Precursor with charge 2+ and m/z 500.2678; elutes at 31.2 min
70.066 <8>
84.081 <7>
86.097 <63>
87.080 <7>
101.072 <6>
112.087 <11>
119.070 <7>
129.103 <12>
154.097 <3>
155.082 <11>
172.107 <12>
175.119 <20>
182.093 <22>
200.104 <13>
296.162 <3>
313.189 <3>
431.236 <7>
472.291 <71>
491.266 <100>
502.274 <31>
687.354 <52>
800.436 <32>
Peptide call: QALGQAQQR
Reliability: confident, 99%
PTMs: none | Elemental formula: C40H70N16O14 | Precursor error: -4.7 ppm | Backbone bonds with an ion: 5 of 8 | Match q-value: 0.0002 | From protein: UDP-N-acetylenolpyruvoylglucosamine reductase (murB, Q88LM5) | Organism: Pseudomonas putida | Measured neutral mass: 998.521 Da
Ions assigned:
70.066 <8> (none)
84.081 <7> (none)
86.097 <63> (immonium L/I)
87.080 <7> (none)
101.072 <6> (a1)
112.087 <11> (immonium R-NH3)
119.070 <7> (none)
129.103 <12> (none)
154.097 <3> (none)
155.082 <11> (none)
172.107 <12> (a2)
175.119 <20> (y1)
182.093 <22> (b2-H2O)
200.104 <13> (b2)
296.162 <3> (b3-NH3)
313.189 <3> (b3)
431.236 <7> (y3)
472.291 <71> (none)
491.266 <100> (prec-H2O^2)
502.274 <31> (y4)
687.354 <52> (y6)
800.436 <32> (y7)

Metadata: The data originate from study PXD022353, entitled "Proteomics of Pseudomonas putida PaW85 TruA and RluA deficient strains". Species sampled: Pseudomonas putida KT2440. The sample: strain: PaW85 (KT2440 isogenic); material: whole cells; genotype: truA deletion; medium: M9 glucose + casamino acids; time: mid-log phase. The proteins were cleaved with trypsin. Instrument of acquisition: LTQ Orbitrap XL.